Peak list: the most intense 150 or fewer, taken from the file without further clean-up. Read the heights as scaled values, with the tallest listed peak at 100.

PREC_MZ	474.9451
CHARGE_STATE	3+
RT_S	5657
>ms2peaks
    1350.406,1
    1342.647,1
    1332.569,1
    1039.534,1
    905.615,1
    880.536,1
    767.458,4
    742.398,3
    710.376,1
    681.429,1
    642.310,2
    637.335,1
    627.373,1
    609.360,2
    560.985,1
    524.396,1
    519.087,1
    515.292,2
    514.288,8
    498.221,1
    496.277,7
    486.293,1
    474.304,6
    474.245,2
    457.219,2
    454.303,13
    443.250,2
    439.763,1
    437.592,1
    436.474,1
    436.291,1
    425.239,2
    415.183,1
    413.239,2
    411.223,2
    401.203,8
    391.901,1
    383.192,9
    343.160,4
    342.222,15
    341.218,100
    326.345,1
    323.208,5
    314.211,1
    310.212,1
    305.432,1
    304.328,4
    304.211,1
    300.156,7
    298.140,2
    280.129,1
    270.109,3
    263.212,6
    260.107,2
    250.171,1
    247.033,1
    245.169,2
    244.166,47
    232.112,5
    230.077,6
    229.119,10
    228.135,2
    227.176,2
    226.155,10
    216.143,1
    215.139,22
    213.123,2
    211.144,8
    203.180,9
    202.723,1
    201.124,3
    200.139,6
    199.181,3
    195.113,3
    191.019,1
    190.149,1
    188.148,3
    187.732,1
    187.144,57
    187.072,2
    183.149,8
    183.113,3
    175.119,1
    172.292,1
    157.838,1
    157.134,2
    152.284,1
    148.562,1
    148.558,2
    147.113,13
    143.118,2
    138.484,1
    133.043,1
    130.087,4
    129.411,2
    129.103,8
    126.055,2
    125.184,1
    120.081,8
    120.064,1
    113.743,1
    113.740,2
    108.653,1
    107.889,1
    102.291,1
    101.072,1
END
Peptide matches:
1. TLIDALDNIIPPK, 0.99
Mods: none
Molecular formula: C65H111N15O20
Calculated monoisotopic mass: 1421.8130 Da
Precursor error: +0.3 ppm
Share of listed intensity explained: 74%
Neutral mass: 1421.813 Da
Order taken from the database: T1-L2, I3-D4, N8-I9
What each peak is:
- y1-H2O, 129.10
- y1-NH3, 130.09
- y1, 147.11
- int. IP-CO, 183.15
- int. DA, 187.07
- a2, 187.14
- a2 13C, 188.15
- int. PP, 195.11
- int. LI-CO, 199.18
- int. NI-CO, 200.14
- int. ID-CO, 201.12
- int. IP, 211.14
- b2, 215.14
- b2 13C, 216.14
- y2-H2O, 226.16
- int. LI, 227.18
- int. NI, 228.14
- int. ID, 229.12
- int. DN, 230.08
- y2, 244.17
- y2 13C, 245.17
- int. IDA, 300.16
- b3-H2O, 310.21
- y3-H2O, 323.21
- y3, 341.22
- y3 13C, 342.22
- int. LDN, 343.16
- int. LIDA, 413.24
- int. DALD, 415.18
- b4-H2O, 425.24
- y4-H2O, 436.29
- b4, 443.25
- y4, 454.30
- a5, 486.29
- b5-H2O, 496.28
- b5, 514.29
- b5 13C, 515.29
- b6-H2O, 609.36
- b6, 627.37
- y6, 681.43
- b7, 742.40

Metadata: Digestion: trypsin. Instrument: Q Exactive.